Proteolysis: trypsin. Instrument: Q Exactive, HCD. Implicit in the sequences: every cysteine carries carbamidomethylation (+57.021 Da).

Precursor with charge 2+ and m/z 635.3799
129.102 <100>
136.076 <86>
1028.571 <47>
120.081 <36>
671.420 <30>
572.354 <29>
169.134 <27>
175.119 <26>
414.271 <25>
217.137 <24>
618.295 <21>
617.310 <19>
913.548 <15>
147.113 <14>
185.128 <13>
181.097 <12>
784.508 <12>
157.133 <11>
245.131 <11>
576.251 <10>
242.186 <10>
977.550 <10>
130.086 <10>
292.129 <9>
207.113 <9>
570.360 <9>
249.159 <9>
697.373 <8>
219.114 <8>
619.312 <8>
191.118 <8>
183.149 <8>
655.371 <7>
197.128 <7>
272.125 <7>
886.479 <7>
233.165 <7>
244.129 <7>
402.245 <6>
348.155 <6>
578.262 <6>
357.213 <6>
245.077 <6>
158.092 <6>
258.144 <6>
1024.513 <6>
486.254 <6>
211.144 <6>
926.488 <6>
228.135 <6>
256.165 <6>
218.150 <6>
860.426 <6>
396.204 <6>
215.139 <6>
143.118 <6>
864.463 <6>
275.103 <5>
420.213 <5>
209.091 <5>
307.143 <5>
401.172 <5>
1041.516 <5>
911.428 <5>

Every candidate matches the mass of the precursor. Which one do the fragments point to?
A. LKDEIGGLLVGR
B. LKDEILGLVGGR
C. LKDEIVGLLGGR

Option C. Matching b and y ions: 8 for A, 8 for B and 10 for C.

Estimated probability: 99%
Labelled peaks:
y(10)	1028.57
y(7)	671.42
y(6)	572.35
y(1)	175.12
y(9)	913.55
y(8)	784.51
b(2)	242.19
y(4)	402.25
b(3)	357.21
y(1)-NH3	158.09
b(4)	486.25
int LGG	228.14